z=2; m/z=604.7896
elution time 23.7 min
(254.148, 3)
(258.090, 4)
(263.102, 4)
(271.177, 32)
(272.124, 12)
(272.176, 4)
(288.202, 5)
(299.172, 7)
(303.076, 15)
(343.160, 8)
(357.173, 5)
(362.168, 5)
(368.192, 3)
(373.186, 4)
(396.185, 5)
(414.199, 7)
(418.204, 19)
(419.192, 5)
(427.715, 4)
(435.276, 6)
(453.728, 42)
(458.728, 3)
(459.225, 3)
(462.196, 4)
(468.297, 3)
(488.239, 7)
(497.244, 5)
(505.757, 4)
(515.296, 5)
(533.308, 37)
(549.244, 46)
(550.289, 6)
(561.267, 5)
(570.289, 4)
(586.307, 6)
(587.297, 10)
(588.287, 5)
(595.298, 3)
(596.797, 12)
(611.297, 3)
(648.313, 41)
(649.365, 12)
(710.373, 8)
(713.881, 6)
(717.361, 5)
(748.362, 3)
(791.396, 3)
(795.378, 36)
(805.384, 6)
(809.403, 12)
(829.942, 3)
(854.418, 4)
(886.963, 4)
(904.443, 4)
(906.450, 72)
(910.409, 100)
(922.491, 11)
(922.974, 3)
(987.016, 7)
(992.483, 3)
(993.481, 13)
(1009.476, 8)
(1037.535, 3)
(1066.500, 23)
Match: AAGVDFVMGDAR
How sure: almost certain, 99%
Alternative assignments: none
Calculated mass: 1207.5656 Da
Error: -0.8 ppm
Intensity explained: 47%
Cleavages seen: 7 of 11
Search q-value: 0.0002
Protein: FHA domain/TonB domain protein (MXAN_4867, Q1D2U8)
Location: 223-234
Taxon: Myxococcus xanthus
Measured neutral mass: 1207.565 Da
Specificity: one end was not made by the enzyme
Explained peaks:
- 910.41: y8+
- 549.24: y5+
- 648.31: y6+
- 795.38: y7+
- 271.18: a4+
- 1066.50: y10+
- 418.20: y4+
- 272.12: internal-GVD
- 1009.48: y9+
- 343.16: internal-AGVD
- 299.17: b4+
- 414.20: b5+
- 561.27: b6+
- 362.17: internal-VDF
- 396.19: b5-H2O+
- 419.19: internal-GVDF

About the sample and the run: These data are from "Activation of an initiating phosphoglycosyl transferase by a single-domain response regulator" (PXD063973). This sample is of Myxococcus xanthus DK 1622 origin. Sample details: strain: DK1622 background; material: cells. Digestion protease: trypsin. Instrument: Orbitrap Exploris 480, HCD.